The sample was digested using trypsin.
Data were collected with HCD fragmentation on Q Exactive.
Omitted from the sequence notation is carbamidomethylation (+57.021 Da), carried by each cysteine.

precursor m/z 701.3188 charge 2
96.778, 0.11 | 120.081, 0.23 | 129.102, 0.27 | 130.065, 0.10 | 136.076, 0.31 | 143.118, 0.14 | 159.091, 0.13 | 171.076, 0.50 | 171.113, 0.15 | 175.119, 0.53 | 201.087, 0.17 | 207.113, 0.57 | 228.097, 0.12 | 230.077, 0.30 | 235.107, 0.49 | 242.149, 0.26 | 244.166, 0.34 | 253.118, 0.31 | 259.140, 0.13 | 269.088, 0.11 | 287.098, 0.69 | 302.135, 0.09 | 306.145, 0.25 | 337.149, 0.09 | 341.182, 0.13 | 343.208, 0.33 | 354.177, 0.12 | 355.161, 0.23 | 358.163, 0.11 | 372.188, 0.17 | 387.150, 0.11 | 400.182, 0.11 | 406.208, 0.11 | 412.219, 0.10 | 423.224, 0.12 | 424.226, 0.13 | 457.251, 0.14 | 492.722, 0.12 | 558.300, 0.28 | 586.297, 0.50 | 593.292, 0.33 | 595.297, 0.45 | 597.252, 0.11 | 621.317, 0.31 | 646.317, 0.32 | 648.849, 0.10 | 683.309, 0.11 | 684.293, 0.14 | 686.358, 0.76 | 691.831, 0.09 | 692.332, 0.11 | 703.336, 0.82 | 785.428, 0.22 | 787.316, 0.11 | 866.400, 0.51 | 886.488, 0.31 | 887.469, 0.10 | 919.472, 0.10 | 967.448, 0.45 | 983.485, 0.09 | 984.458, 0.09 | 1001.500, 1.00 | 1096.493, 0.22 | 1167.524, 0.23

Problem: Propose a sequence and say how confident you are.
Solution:
- AYAETYGPTTGDR | confident, 99%

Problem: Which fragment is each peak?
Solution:
136.076: immonium Y
175.119: y1
207.113: a2
235.107: b2
302.135: internal AET
306.145: b3
646.317: y6
703.336: y7
866.400: y8
967.448: y9
1096.493: y10
1167.524: y11

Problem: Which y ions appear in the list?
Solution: y1, y6, y7, y8, y9, y10 and y11.

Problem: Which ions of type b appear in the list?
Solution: b2 and b3.